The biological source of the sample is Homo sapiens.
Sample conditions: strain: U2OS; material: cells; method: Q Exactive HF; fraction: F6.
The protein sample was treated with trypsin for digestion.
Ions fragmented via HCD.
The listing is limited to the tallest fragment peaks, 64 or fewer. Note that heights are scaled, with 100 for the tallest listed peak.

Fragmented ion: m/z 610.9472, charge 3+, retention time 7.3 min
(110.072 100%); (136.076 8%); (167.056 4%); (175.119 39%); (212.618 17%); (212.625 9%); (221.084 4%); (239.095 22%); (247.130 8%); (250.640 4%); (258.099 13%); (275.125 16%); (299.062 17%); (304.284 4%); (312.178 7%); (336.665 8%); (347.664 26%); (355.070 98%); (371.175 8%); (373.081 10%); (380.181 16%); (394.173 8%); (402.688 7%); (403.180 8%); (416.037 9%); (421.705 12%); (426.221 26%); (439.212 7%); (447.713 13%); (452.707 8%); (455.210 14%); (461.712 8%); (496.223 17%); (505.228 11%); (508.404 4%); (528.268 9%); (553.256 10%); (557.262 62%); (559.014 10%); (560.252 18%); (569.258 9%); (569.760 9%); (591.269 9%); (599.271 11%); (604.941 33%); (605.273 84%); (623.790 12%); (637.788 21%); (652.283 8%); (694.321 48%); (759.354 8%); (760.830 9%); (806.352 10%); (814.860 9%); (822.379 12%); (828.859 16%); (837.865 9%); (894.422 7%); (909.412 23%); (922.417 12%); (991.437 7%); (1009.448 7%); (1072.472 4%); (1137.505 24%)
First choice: RFSHSGSYSQHMNHR
Confidence in the match: 0.99
PTMs: none | Chemical formula: C76H111N29O23S | Calculated mass: 1829.8128 Da | Matched intensity: 67% | Cleavages seen: 11 of 14 | Precursor neutral mass: 1829.820 Da | Residues whose order the peaks leave open: F2-H4, S5-G6
Fragment assignments: 110.072 = imm(H) | 605.273 = prec-17(3+) | 557.262 = y4 | 694.321 = y5 | 175.119 = y1 | 604.941 = prec-18(3+) | 426.221 = y3 | 347.664 = y5(2+) | 1137.505 = b10 | 909.412 = y7 | 637.788 = b11(2+) | 560.252 = b10-18(2+) | 496.223 = b9-18(2+) | 828.859 = b14(2+) | 380.181 = b7(2+) | 455.210 = y7(2+) | 922.417 = b8 | 822.379 = y6 | 505.228 = b9(2+) | 837.865 = y14(2+) | 569.760 = b10(2+) iso1 | 528.268 = b4 | 569.258 = b10(2+) | 759.354 = b7 | 452.707 = b8-18(2+) | 371.175 = b7-18(2+) | 336.665 = b6(2+) | 136.076 = imm(Y) | 403.180 = y6-17(2+) | 461.712 = b8(2+) | 652.283 = y11(2+) | 991.437 = b9-18 | 1009.448 = b9 | 894.422 = a8 | 312.178 = y2 | 1072.472 = y8